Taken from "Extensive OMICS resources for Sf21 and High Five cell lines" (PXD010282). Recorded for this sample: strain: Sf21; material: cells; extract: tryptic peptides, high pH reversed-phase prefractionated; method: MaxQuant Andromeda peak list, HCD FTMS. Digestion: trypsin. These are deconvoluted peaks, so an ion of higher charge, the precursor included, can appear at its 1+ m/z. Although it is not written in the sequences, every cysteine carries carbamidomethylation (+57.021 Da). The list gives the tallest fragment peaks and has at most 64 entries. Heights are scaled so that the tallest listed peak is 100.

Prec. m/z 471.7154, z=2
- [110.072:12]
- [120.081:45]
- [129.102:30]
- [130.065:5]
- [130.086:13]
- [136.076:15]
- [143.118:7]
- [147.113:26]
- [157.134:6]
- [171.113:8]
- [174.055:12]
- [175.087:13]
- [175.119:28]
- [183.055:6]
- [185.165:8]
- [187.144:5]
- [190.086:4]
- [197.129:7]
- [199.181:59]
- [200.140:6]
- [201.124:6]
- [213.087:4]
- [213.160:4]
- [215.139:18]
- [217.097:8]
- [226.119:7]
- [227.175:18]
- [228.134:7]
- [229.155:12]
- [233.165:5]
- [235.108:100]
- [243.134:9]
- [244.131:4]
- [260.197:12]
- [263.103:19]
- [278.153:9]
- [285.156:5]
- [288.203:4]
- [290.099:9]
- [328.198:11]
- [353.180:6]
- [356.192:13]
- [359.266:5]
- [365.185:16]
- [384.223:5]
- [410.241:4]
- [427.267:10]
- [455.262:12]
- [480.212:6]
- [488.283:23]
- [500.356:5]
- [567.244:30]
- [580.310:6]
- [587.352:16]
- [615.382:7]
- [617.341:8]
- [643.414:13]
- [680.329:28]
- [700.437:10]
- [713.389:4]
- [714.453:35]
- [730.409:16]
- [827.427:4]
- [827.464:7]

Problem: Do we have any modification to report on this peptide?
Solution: No.

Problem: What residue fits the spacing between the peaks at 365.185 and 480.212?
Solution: For a gap of 115.027, the match is aspartate (D), with residue mass 115.027.

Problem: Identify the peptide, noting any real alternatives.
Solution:
- DFLSDSMK, 99%

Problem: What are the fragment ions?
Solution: y1 +K at 147.11, y2 +M at 278.15, y3 +S at 365.19, y4 +D at 480.21, y5 +S at 567.24, y6 +L at 680.33, b2 +DF at 263.10, y1-18 at 129.10, y1-17 at 130.09, a2 at 235.11, internal SDS at 290.10, imm(F) at 120.08

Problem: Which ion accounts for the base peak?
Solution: The peak at m/z 235.108 belongs to a2, i.e. the first 2 residues (DF), charge 1+, minus CO.